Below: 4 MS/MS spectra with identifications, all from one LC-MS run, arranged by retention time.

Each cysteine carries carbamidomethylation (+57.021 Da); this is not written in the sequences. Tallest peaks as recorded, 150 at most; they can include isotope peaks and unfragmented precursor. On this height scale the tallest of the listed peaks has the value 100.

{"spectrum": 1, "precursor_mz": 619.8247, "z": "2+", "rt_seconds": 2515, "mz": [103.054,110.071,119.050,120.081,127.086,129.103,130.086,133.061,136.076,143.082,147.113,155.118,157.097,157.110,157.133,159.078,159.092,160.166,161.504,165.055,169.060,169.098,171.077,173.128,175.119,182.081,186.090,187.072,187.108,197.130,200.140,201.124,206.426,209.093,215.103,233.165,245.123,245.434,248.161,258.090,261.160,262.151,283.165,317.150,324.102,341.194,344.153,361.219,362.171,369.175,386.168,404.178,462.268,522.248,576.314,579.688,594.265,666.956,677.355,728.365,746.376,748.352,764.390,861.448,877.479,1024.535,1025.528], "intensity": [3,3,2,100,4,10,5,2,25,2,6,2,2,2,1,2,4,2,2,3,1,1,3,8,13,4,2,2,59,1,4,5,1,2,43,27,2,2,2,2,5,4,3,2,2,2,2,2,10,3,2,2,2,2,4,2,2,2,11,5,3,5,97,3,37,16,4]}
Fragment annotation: y1 +R 175.119; y2 +S 262.151; y3 +V 361.219; y4 +T 462.268; y5 +N 576.314; y6 +T 677.355; y7 +S 764.390; y8 +L 877.479; y9 +F 1024.535; b2 +DV 215.103; b3 +F 362.171; y1-H2O 157.110; y2-NH3 245.123; y7-H2O 746.376; a2 187.108; LS-CO internal 173.128; LS internal 201.124; FL-CO internal 233.165; FL internal 261.160; STNT internal 404.178; imm F 120.081
Interpretation: DVFLSTNTVSR - 99%

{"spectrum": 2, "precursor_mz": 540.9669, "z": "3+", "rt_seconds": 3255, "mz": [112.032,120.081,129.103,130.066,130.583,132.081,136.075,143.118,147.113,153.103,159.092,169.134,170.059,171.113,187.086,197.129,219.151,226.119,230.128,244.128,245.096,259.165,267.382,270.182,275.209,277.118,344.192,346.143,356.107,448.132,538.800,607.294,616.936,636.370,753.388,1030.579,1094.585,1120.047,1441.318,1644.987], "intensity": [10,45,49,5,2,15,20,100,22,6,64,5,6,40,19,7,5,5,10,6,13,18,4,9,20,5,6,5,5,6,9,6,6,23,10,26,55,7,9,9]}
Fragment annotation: y1 +K 147.113; y2 +K 275.209; y5 +FVD 636.370; y9 1094.585; b2 +GL 171.113; b3 +V 270.182; y1-H2O 129.103; y9-H2O^2+ 538.800; b2-H2O 153.103; a2 143.118; DK internal 244.128; PM[Oxidation] internal 245.096; PM[Oxidation]T internal 346.143; imm F 120.081; imm W 159.092
Interpretation: GLVAWPM[Oxidation]TIFVDKK - 90%

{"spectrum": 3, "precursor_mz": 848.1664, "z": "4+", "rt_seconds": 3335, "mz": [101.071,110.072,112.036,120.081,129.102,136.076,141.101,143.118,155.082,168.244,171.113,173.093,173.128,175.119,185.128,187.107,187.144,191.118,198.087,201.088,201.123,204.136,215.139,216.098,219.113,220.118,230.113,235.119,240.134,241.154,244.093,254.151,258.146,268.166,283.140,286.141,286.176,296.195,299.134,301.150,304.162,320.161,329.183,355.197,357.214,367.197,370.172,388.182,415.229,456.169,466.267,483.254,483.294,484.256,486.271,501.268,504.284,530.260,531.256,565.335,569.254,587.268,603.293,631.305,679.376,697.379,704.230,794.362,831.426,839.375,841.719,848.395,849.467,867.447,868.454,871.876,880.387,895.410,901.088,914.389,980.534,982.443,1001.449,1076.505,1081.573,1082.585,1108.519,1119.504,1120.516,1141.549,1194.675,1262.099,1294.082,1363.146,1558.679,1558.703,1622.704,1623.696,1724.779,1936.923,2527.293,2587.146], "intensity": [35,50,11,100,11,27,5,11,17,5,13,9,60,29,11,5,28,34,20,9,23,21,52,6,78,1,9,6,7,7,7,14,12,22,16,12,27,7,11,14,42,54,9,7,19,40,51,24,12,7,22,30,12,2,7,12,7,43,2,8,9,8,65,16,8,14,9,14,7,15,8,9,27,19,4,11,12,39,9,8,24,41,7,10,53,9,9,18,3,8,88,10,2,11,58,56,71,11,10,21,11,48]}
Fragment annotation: y1 +R 175.119; y2 +E 304.162; y4 +PE 530.260; y5 +T 631.305; y6 +Y 794.362; y7 +T 895.410; y8 +S 982.443; y9 +H 1119.504; y14 1622.704; y15^2+ +H 880.387; y15^3+ 587.268; y23 2587.146; y23^2+ 1294.082; b2 +FA 219.113; b3 +T 320.161; b5 +LA 504.284; y14-CH4SO 1558.703; y15-CH4SO^2+ 848.395; y15-NH3^2+ 871.876; y17-CH4SO 1936.923; b4-H2O 415.229; b5-H2O 486.271; a2 191.118; AVS-H2O internal 240.134; GDA internal 244.093; AVS internal 258.146; ATL-H2O internal 268.166; LGD internal 286.141; ATL internal 286.176; ATLA internal 357.214; imm Q 101.071; imm H 110.072; imm F 120.081; imm Y 136.076; b2 13C 220.118; y9 13C 1120.516; y14 13C 1623.696
Interpretation: FATLAVSLGDAETLIQHPASM[Oxidation]THSTYTPEER - 90%
Likely also present: ATQSILTITSNVVYGK, 2+, precursor 847.97. Ions: b2 173.093; y2 204.136; b3 301.150; y3 367.197; b4 388.182; y4 466.267; b5 501.268; y5 565.335; y6 679.376; y9 980.534; y11 1194.675

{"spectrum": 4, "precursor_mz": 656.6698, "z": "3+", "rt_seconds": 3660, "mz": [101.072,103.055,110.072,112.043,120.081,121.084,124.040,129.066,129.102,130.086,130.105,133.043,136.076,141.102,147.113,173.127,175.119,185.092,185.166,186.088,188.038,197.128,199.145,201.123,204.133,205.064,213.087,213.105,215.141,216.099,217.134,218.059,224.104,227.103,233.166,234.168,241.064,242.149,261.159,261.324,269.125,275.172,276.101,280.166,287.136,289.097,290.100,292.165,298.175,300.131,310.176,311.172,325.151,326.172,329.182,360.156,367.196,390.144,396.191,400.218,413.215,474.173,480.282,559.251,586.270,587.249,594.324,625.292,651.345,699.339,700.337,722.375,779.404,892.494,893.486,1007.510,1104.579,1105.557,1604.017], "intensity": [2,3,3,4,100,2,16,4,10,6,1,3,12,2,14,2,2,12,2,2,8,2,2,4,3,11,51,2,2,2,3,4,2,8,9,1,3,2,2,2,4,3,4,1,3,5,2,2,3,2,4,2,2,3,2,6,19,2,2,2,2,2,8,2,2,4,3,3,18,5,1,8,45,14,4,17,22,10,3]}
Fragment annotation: y1 +K 147.113; y2 +Y 310.176; y3 +G 367.196; y4 +I 480.282; y5 +N 594.324; y6 +G 651.345; y6^2+ 326.172; y7 +A 722.375; y8 +G 779.404; y9 +L 892.494; y10 +D 1007.510; y11 +P 1104.579; b2 +GM[Oxidation] 205.064; b3 +A 276.101; b4 +N 390.144; y1-H2O 129.102; y1-NH3 130.086; y2-H2O 292.165; b6-H2O 586.270; b6-NH3 587.249; GA-CO internal 101.072; GA internal 129.066; PD-CO internal 185.092; AN internal 186.088; TL-H2O internal 197.128; PD internal 213.087; TL internal 215.141; NT internal 216.099; IF-CO internal 233.166; LGA internal 242.149; IF internal 261.159; ANT-H2O internal 269.125; ANT internal 287.136; GAGN internal 300.131; NTL-H2O internal 311.172; NTL internal 329.182; FPD internal 360.156; ANTL internal 400.218; imm F 120.081; imm Y 136.076; imm F 13C 121.084; y1-H2O 13C 130.105; IF-CO internal 13C 234.168
Interpretation: GM[Oxidation]ANTLIFPDLGAGNIGYK - 99%

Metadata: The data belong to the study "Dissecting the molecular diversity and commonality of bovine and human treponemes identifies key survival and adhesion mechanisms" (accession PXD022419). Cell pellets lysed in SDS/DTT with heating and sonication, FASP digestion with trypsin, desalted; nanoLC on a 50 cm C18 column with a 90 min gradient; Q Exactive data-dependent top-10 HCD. Conditions of this sample: organism: Treponema pedis; material: cell pellet. The digest was prepared with trypsin. MS used: Q Exactive.